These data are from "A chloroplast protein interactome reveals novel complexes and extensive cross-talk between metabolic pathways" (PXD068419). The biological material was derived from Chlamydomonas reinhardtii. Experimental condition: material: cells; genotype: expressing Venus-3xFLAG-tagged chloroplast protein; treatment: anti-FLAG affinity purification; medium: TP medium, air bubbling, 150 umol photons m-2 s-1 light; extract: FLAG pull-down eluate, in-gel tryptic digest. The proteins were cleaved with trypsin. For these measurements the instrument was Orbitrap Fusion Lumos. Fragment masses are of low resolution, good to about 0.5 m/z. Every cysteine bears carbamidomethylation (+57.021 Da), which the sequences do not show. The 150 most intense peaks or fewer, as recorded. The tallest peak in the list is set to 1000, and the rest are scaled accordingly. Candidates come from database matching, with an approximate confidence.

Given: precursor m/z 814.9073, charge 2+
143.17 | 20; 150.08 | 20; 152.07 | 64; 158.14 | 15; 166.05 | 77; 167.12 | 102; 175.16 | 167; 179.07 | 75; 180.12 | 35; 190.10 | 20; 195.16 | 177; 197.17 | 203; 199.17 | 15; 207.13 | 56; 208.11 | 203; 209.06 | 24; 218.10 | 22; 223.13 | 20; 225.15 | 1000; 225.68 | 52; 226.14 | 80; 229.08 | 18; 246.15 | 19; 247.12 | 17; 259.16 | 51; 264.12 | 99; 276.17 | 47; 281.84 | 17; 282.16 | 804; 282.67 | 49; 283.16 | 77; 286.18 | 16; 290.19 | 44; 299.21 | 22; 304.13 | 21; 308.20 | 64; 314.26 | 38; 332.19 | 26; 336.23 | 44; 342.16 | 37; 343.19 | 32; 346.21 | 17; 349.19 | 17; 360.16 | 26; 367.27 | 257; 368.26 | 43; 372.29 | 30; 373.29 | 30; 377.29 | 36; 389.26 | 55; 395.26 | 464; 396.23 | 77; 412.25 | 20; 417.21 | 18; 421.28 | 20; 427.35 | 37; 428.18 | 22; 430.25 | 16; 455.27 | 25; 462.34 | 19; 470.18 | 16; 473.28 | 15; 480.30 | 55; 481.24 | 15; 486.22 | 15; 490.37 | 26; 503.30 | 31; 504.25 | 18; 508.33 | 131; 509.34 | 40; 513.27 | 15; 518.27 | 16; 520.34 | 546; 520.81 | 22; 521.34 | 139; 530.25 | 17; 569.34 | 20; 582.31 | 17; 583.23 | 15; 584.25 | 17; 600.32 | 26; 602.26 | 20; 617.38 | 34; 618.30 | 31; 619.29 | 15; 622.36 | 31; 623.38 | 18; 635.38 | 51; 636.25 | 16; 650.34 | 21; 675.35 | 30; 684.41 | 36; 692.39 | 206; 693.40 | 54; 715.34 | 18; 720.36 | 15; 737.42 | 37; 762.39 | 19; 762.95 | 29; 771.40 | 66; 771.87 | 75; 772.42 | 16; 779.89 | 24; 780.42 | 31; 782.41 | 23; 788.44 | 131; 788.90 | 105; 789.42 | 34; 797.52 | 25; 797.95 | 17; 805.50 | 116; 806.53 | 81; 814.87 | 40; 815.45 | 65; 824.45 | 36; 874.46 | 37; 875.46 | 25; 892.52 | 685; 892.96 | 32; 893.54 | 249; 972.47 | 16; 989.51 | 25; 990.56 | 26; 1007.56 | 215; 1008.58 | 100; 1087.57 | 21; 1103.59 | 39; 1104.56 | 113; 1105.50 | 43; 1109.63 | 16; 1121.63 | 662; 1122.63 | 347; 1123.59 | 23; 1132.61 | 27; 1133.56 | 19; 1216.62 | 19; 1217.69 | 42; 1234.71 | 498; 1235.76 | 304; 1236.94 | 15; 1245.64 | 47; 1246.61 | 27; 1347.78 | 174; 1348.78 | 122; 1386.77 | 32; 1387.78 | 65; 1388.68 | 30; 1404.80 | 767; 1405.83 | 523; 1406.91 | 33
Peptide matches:
  SHGLINDSIGDMLTR (prob. 0.99)
Modifications: none
Calculated mass: 1627.7988 Da
Measured neutral mass: 1627.800 Da
Order not shown by the fragments: S1-H2
Marked peaks: b2 at 225.15; b3 at 282.16; y13 at 1404.80; y8 at 892.52; y10 at 1121.63; y4 at 520.34; y13 isotope at 1405.83; y11 at 1234.71; b4 at 395.26; y10 isotope at 1122.63; y11 isotope at 1235.76; a4 at 367.27; y9 at 1007.56; y6 at 692.39; b2-17 at 208.11; a2 at 197.17; y12 at 1347.78; y1 at 175.16; b5 at 508.33; y7-17 at 788.44; y12 isotope at 1348.78; y7 at 805.50; y10-17 at 1104.56; y9 isotope at 1008.58; b3-18 at 264.12; b4 isotope at 396.23; y13-17 at 1387.78; b2-18 at 207.13; a5 at 480.30; y3 at 389.26; y6 isotope at 693.40; y2-17 at 259.16; y5 at 635.38; y2 at 276.17; y10-17 isotope at 1105.50; y11-17 at 1217.69; b5 isotope at 509.34; y10-18 at 1103.59; b7 at 737.42; y8-18 at 874.46; b8 at 824.45; b4-18 at 377.29; y5-18 at 617.38; y13-18 at 1386.77; b6 at 622.36; y4-17 at 503.30; y13-17 isotope at 1388.68; y3-17 at 372.29; y6-17 at 675.35; b5-18 at 490.37; y9-17 at 990.56; y9-18 at 989.51; b11 at 1109.63; y5 isotope at 636.25